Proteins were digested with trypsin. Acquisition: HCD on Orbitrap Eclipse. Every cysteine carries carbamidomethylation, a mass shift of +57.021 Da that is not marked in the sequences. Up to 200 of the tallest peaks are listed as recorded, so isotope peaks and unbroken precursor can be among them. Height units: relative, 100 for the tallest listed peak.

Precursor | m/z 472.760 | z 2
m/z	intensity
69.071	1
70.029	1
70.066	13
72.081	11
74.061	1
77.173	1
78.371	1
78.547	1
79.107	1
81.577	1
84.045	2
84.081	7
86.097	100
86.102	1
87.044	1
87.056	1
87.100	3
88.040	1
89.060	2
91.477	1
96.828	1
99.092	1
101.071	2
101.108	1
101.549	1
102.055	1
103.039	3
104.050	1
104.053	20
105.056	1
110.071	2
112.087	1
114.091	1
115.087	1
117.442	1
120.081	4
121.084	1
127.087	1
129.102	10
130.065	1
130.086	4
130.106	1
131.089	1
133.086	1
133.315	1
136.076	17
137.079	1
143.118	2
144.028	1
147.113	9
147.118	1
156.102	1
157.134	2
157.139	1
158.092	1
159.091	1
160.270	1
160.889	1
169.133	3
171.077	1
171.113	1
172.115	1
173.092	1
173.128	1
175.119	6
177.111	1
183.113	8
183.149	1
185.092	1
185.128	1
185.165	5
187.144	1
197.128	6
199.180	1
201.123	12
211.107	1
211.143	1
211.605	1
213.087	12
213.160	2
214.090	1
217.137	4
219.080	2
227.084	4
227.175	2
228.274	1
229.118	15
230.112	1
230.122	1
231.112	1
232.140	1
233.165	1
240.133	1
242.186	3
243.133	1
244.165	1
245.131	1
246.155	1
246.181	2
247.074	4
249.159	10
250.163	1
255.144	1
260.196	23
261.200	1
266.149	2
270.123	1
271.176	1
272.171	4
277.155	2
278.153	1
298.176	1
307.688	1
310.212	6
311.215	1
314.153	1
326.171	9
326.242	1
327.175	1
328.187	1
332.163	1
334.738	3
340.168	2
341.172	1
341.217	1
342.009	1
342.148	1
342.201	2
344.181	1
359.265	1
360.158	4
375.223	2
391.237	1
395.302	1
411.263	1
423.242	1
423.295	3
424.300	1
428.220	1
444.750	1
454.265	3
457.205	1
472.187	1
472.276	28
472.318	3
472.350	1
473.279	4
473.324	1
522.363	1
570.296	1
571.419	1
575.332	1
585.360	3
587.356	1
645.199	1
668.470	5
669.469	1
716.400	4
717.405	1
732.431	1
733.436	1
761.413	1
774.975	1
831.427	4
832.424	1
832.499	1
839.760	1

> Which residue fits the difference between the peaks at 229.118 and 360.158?
Gap: 131.040 | Match: methionine (M) | Residue mass: 131.040

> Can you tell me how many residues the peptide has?
A total of 8 residues.

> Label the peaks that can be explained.
y1 +K (147.113), y2 +L (260.196), y3 +D (375.223), y5 +IP (585.360), y6 +M (716.400), y7 +D (831.427), b2 +LD (229.118), b3 +M (360.158), b5 +IP (570.296), y1-H2O (129.102), y1-NH3 (130.086), y2-H2O (242.186), y4-H2O (454.265), b2-H2O (211.107), b3-H2O (342.148), a2 (201.123), a3 (332.163), internal IP-CO (183.149), internal PD-CO (185.092), internal IP (211.143), internal PD (213.087), internal MI-CO (217.137), internal DM-CO (219.080), internal MI (245.131), internal DM (247.074), internal IPD (326.171), imm(P) (70.066), imm(K-NH3) (84.081), imm(L/I) (86.097), imm(D) (88.040), imm(K) (101.108), imm(M) (104.053), imm(M) 13C (105.056), y1-H2O 13C (130.106), y1-NH3 13C (131.089), internal PD 13C (214.090), b2 13C (230.122), y2 13C (261.200), internal IPD 13C (327.175), y6 13C (717.405), y7 13C (832.424)

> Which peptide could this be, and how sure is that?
{"LDMIPDLK": "99%"}

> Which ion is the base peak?
The ion imm(L/I) accounts for m/z 86.097: the immonium ion of leucine or isoleucine.

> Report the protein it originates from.
Myoferlin (MYOF, Q9NZM1, Homo sapiens), residues 1921 to 1928.

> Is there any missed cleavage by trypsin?
It has none.

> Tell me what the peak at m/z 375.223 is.
The m/z 375.223 peak is y3, meaning the last 3 residues (DLK), charge 1+.